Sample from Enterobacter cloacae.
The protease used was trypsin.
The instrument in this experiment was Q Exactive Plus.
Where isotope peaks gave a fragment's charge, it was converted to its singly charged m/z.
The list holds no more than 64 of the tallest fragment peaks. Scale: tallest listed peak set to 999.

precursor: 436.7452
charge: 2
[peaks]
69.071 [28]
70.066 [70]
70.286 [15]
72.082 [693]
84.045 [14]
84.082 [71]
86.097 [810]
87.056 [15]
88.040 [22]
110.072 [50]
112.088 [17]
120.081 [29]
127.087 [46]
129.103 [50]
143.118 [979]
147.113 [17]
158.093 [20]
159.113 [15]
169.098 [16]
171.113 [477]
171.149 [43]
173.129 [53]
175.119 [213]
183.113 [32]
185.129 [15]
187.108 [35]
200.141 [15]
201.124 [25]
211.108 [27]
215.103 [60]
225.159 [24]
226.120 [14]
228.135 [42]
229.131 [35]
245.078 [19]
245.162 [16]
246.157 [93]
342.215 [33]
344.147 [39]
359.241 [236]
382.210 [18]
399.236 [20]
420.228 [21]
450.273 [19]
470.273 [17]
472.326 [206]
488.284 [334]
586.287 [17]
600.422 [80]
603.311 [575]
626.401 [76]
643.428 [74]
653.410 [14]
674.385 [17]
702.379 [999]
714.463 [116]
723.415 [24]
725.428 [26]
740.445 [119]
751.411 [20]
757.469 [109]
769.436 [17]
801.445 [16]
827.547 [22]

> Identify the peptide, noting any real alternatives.
AVVDELAR (99%)

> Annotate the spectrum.
Imm-V 72.082 | Imm-E-H2O 84.045 | Imm-L/I 86.097 | Imm-D 88.040 | Imm-R-NH3 112.088 | a2 143.118 | y1-NH3 158.093 | b2 171.113 | y1 175.119 | int. LA 185.129 | int. VD-CO 187.108 | int. VD 215.103 | y2-NH3 229.131 | int. DE 245.078 | y2 246.157 | y3-NH3 342.215 | int. VDE 344.147 | y3 359.241 | y4-H2O 470.273 | y4 488.284 | y5-NH3 586.287 | y5 603.311 | y6 702.379 | y7 801.445

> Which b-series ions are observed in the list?
b2.

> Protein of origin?
Phosphoenolpyruvate synthase (WP5S18C02_20140, A0A6S5JTS5), residues 656 to 663 (not unique: other genes encoding it, 7).

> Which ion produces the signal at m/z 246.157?
You are looking at y2 at m/z 246.157, which corresponds to the last 2 residues (AR), charge 1+.